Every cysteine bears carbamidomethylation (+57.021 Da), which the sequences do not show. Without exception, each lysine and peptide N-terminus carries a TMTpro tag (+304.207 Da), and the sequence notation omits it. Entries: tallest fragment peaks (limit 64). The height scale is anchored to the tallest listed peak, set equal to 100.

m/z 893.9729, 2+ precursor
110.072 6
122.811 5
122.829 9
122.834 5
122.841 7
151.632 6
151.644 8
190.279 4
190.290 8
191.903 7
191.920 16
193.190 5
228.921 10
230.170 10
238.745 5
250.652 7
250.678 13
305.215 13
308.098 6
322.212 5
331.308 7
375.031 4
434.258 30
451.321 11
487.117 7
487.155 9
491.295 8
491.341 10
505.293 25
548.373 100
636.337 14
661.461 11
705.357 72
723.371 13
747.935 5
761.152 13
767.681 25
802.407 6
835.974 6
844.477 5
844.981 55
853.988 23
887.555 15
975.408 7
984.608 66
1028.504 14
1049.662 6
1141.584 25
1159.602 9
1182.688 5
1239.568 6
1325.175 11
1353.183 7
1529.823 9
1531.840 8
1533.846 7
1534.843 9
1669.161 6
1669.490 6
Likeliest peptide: EAMS[+79.9663]PPEIPK [high]
Monoisotopic mass: 1785.9233 Da; Precursor mass error: +4.4 ppm; Share of listed intensity explained: 56%; Bond coverage: 8 of 9; Observed mass: 1785.931 Da
Identified fragments:
- tag ion, 305.215
- b1, 434.258
- y1, 451.321
- b2, 505.293
- y2, 548.373
- b3, 636.337
- y3, 661.461
- b4-H3PO4, 705.357
- b5-H3PO4, 802.407
- precursor-H3PO4++, 844.981
- y5, 887.555
- y6, 984.608
- b7-H3PO4, 1028.504
- b8-H3PO4, 1141.584
- b8, 1239.568

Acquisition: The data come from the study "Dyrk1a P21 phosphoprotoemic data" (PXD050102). Organism: Mus musculus. Experimental condition: material: whole brain; time: postnatal day 21; extract: phosphopeptide immunoaffinity enrichment. The protease used was trypsin. Instrument and fragmentation method: Orbitrap Fusion, HCD.